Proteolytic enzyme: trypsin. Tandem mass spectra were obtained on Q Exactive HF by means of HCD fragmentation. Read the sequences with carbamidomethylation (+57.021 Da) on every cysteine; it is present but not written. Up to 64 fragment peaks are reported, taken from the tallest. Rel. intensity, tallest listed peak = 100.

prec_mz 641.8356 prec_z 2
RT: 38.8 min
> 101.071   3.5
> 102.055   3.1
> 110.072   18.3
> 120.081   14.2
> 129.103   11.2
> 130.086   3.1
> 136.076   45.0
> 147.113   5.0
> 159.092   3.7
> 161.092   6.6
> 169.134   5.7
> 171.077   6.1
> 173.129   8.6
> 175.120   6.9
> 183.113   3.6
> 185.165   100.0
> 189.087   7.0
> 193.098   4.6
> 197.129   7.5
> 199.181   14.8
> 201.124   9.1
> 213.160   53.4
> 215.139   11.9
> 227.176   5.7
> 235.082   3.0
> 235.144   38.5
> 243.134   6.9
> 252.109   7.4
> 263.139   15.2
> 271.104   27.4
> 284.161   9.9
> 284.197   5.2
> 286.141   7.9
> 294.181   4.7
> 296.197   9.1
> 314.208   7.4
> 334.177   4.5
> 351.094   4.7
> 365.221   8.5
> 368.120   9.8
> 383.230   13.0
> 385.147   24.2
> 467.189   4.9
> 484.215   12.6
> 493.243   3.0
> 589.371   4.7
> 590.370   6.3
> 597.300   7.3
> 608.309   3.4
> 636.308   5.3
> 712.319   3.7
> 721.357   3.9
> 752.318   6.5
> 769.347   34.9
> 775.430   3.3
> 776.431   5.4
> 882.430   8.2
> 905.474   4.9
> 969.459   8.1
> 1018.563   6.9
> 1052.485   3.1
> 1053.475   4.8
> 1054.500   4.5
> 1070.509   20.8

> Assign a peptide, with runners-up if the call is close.
LVTSIGDIVNHD [near certain]

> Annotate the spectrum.
110.072 = immonium H; 161.092 = internal TS-CO; 171.077 = internal TS-H2O; 173.129 = internal VT-CO; 183.113 = internal VT-H2O; 185.165 = a2; 189.087 = internal TS; 201.124 = internal VT; 213.160 = b2; 252.109 = internal NH; 271.104 = y2; 286.141 = internal IGD; 296.197 = b3-H2O; 314.208 = b3; 368.120 = y3-NH3; 383.230 = b4-H2O; 385.147 = y3; 467.189 = y4-NH3; 484.215 = y4; 597.300 = y5; 712.319 = y6; 752.318 = y7-NH3; 769.347 = y7; 882.430 = y8; 969.459 = y9; 1053.475 = y10-NH3; 1070.509 = y10